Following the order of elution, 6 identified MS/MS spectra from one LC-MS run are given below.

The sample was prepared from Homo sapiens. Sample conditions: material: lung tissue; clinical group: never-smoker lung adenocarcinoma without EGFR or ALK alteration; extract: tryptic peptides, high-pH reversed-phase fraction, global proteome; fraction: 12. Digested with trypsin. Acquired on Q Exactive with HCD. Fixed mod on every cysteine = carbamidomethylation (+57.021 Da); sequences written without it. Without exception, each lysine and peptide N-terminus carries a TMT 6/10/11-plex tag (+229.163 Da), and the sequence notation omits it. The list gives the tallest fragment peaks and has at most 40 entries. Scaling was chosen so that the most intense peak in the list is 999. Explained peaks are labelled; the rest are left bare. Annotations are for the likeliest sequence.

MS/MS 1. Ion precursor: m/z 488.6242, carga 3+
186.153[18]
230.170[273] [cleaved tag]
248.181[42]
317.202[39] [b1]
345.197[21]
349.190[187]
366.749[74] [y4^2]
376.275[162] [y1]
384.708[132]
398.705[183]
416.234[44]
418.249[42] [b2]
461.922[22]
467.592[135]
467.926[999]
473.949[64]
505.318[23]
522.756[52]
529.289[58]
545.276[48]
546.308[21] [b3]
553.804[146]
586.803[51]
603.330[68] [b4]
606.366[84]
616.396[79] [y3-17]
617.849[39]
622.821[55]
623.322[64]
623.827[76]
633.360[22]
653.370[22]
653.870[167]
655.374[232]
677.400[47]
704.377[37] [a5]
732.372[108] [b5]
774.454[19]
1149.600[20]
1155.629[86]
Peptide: STQGEVTRK
Assignment confidence: almost certain
Precursor error: -0.1 ppm
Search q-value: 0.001

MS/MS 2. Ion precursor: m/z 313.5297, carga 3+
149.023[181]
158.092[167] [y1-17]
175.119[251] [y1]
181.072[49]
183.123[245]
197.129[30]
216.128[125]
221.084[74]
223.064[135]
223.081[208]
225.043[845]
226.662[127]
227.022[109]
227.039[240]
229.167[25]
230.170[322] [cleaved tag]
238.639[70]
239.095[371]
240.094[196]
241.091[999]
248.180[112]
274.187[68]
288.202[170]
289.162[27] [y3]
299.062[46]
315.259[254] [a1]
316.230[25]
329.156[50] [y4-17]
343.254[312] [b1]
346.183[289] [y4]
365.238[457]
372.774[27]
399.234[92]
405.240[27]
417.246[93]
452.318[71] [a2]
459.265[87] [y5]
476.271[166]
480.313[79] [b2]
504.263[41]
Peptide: LHLGGGR
Assignment confidence: almost certain
Precursor error: +1.3 ppm
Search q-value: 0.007

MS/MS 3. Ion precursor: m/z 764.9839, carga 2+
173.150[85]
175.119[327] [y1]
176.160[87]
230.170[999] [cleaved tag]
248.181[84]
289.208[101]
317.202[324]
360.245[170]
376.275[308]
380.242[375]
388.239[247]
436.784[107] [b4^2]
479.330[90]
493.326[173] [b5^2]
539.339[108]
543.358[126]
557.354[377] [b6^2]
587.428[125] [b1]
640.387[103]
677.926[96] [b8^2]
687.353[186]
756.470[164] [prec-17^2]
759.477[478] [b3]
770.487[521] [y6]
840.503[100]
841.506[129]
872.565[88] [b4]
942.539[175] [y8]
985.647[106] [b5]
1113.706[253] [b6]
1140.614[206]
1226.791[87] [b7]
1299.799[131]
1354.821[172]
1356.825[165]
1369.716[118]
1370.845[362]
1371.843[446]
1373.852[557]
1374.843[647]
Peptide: KGDIIQLQR
Assignment confidence: almost certain
Precursor error: +2.0 ppm
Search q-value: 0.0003

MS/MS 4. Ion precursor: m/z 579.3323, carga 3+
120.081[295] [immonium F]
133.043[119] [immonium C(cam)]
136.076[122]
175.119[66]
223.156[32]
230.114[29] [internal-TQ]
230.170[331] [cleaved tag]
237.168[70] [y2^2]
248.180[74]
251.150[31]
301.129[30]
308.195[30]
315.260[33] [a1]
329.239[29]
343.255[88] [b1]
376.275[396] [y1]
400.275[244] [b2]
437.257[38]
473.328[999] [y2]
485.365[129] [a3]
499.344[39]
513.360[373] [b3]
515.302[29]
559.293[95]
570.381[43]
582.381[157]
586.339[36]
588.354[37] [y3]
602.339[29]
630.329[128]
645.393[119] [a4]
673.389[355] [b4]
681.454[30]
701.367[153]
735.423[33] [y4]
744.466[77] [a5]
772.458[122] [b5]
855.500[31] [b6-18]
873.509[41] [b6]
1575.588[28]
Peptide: LGICVTQFDPK
Assignment confidence: almost certain
Precursor error: +0.4 ppm
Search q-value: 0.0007

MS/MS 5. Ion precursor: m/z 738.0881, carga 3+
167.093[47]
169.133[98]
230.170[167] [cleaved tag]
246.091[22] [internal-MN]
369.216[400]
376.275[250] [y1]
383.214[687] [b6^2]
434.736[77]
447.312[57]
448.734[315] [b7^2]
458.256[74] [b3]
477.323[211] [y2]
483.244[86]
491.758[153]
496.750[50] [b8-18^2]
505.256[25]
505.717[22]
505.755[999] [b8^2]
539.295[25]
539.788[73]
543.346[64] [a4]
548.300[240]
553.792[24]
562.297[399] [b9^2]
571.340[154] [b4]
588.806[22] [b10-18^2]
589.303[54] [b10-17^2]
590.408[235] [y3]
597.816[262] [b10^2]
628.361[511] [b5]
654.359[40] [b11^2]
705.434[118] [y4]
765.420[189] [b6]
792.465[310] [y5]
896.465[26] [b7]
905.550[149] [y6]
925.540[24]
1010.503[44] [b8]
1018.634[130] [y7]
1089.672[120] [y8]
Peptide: NGGLGHMNIALLSDLTK
Assignment confidence: almost certain
Precursor error: -1.2 ppm
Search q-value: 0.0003

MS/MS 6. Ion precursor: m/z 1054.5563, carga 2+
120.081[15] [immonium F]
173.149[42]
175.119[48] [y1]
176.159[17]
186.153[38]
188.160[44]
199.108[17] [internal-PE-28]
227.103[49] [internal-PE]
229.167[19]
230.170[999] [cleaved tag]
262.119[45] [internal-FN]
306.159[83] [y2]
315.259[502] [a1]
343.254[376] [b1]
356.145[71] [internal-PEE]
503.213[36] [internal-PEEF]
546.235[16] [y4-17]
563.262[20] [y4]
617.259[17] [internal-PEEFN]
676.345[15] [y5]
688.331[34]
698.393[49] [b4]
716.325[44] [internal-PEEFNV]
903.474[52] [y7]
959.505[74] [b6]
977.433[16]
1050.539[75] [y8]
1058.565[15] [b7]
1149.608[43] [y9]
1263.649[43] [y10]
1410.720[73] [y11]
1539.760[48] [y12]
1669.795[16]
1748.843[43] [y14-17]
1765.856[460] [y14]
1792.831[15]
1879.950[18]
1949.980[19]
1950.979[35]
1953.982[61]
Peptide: IPEEFNVFNLIQEMR
Assignment confidence: almost certain
Precursor error: +0.3 ppm
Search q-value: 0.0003